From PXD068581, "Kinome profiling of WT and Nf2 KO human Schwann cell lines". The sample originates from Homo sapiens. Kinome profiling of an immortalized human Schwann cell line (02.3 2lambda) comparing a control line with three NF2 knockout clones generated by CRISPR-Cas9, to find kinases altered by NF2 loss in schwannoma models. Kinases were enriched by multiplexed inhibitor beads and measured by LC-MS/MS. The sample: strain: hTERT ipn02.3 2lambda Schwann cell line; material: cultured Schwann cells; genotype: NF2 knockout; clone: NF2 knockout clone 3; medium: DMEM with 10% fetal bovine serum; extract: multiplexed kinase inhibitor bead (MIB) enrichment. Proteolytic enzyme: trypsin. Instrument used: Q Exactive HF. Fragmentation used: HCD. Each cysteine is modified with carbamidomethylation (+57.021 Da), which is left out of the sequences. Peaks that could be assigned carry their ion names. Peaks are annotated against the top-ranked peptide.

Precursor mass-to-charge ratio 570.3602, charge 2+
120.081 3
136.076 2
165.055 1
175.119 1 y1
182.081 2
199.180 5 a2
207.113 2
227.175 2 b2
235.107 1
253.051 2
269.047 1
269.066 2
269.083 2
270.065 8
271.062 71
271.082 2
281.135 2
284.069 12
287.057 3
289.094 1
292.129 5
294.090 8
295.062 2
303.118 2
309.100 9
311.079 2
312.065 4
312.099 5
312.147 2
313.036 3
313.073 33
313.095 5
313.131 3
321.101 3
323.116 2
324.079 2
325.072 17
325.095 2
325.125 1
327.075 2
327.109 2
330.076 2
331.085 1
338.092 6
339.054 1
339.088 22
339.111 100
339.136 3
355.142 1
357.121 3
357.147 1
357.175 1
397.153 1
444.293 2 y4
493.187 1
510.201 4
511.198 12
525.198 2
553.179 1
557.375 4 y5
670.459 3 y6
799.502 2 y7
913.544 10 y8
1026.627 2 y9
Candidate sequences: {"ILNELIGLVR": "probable"}
PTMs: none
Molecular formula: C52H94N14O14
Precursor error: -1.4 ppm
Intensity explained: 8%
Cleavages seen: 7 of 9
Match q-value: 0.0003
Precursor neutral mass: 1138.706 Da
Cleavage: one end was not made by the enzyme
Residues the ladder does not order: G7-V9